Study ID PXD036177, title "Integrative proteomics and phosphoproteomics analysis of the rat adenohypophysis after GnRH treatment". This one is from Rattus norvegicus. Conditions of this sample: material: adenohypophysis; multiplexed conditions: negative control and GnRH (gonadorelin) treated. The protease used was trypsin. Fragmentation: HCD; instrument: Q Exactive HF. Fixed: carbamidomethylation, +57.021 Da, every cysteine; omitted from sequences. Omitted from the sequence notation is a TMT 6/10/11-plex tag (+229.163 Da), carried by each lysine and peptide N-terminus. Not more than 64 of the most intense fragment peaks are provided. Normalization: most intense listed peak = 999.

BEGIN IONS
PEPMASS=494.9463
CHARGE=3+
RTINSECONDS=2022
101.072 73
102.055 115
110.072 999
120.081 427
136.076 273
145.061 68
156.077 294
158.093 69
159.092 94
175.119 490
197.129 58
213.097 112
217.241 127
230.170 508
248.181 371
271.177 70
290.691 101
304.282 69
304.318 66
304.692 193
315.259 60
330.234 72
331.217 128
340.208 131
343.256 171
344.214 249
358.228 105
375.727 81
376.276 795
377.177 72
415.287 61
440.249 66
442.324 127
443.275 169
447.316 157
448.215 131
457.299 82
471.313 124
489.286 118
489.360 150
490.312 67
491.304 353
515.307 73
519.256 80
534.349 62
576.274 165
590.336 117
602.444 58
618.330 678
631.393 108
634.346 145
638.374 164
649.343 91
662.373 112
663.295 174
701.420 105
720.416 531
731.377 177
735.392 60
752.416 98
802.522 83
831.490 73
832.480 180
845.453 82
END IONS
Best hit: TASEINFDK, high, 99%
Precursor error: +2.6 ppm
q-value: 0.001
Fragment ions:
102.055 E immonium
120.081 F immonium
230.170 cleaved tag
331.217 b1
376.276 y1
489.286 b3
491.304 y2
590.336 a4
618.330 b4
638.374 y3
735.392 y4-17
752.416 y4
845.453 b6